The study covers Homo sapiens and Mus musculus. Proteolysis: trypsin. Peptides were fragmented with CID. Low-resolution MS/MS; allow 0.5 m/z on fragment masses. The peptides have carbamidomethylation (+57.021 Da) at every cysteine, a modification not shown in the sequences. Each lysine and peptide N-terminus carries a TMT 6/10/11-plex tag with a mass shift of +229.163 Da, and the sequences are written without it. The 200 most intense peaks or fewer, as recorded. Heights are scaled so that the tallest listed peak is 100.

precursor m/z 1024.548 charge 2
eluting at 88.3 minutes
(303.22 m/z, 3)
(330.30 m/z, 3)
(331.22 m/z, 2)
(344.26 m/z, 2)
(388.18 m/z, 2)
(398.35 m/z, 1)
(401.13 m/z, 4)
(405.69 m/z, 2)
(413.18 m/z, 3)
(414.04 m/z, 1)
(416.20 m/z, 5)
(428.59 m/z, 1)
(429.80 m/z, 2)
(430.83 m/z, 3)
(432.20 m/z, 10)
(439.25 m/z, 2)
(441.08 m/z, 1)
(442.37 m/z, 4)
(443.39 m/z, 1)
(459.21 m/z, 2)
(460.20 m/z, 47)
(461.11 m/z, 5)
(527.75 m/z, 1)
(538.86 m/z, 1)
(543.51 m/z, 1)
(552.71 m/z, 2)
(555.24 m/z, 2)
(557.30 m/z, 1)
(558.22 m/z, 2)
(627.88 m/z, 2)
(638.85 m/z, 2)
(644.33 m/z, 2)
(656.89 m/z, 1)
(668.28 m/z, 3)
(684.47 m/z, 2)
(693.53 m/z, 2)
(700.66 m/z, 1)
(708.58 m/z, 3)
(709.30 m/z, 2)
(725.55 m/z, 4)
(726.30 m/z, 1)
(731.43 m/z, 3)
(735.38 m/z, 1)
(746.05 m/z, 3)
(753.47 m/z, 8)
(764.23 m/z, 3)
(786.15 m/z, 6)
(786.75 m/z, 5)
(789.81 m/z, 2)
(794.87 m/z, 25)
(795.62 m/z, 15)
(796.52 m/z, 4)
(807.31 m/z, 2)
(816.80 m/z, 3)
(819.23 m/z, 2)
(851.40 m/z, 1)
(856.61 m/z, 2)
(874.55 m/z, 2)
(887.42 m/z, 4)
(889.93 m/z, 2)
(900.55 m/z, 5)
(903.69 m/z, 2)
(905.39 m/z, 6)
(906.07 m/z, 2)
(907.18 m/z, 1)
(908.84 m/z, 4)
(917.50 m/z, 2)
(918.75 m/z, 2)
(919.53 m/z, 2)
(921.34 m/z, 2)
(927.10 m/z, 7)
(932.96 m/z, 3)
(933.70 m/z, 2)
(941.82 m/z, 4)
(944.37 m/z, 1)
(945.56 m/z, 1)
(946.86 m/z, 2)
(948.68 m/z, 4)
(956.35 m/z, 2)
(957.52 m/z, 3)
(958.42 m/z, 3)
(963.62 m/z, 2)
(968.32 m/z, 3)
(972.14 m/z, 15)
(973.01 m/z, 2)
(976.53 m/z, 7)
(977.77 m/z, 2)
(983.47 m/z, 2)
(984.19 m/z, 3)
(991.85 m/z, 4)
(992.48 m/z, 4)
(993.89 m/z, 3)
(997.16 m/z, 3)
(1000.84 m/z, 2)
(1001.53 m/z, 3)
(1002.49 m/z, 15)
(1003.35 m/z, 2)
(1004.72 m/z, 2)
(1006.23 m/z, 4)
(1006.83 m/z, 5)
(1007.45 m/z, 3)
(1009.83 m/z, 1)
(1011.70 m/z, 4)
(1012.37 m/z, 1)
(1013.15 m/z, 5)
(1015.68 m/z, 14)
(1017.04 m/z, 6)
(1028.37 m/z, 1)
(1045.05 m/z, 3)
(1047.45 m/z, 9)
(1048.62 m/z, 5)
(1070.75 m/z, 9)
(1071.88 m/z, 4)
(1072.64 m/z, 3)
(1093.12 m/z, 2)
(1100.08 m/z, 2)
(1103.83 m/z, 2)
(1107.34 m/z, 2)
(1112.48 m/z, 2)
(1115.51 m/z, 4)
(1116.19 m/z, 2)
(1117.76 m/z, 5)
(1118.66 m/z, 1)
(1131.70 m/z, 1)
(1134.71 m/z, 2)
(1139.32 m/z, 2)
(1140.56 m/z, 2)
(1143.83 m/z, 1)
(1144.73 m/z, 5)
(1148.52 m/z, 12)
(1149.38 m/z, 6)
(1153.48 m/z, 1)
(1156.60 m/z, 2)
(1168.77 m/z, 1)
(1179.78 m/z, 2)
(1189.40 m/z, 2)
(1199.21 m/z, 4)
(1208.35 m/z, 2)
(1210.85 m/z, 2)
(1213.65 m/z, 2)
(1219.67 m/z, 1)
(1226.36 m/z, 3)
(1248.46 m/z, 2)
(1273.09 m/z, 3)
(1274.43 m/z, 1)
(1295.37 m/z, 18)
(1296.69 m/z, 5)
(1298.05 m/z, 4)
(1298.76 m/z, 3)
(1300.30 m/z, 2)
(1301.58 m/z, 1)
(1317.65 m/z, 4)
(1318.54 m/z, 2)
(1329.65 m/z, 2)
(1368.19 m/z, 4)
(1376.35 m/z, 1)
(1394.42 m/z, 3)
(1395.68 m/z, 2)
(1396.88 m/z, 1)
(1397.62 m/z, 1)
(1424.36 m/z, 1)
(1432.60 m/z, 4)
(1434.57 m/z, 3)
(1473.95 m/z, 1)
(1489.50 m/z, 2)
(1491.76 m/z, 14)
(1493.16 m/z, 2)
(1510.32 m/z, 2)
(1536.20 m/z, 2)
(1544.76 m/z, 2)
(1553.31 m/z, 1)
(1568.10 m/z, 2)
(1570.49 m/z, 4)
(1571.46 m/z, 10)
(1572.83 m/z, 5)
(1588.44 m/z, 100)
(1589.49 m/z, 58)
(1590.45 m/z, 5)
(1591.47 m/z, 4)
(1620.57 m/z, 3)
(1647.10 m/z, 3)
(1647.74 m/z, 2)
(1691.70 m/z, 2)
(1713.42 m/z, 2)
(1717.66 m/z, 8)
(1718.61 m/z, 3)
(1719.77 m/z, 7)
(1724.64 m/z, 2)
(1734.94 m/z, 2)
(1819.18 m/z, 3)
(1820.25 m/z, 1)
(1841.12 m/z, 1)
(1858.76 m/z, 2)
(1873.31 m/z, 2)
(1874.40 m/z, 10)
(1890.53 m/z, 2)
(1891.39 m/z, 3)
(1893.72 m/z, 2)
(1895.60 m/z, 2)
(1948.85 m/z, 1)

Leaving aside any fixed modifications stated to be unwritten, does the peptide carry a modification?
No.

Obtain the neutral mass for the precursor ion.
Neutral mass: 2047.081 Da; formula: (m/z − 1.00728) × 2.

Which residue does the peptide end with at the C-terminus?
Arginine, i.e. R.

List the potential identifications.
TEPPVFTAASSNSELIR (confidence 99%)

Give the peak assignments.
| m/z | ion |
|---|---|
| 303.22 | a(1) |
| 401.13 | y(3) |
| 432.20 | a(2) |
| 460.20 | b(2) |
| 461.11 | b(2) M+1 |
| 731.43 | y(6) |
| 753.47 | b(5) |
| 794.87 | y(15)++ |
| 887.42 | y(8)-H2O |
| 900.55 | b(6) |
| 905.39 | y(8) |
| 958.42 | y(9)-H2O |
| 976.53 | y(9) |
| 983.47 | b(7)-H2O |
| 1001.53 | b(7) |
| 1015.68 | prec-H2O++ |
| 1047.45 | y(10) |
| 1048.62 | y(10) M+1 |
| 1148.52 | y(11) |
| 1149.38 | y(11) M+1 |
| 1295.37 | y(12) |
| 1317.65 | b(11) |
| 1318.54 | b(11) M+1 |
| 1491.76 | y(14) |
| 1588.44 | y(15) |
| 1589.49 | y(15) M+1 |
| 1647.74 | b(14) |
| 1717.66 | y(16) |
| 1718.61 | y(16) M+1 |

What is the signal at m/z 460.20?
The signal at m/z 460.20 is annotated b(2): the first 2 residues (TE), charge 1+.

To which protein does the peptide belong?
Deubiquitinating protein VCPIP1 (Vcpip1, Q8CDG3, Mus musculus), residues 1066 to 1082.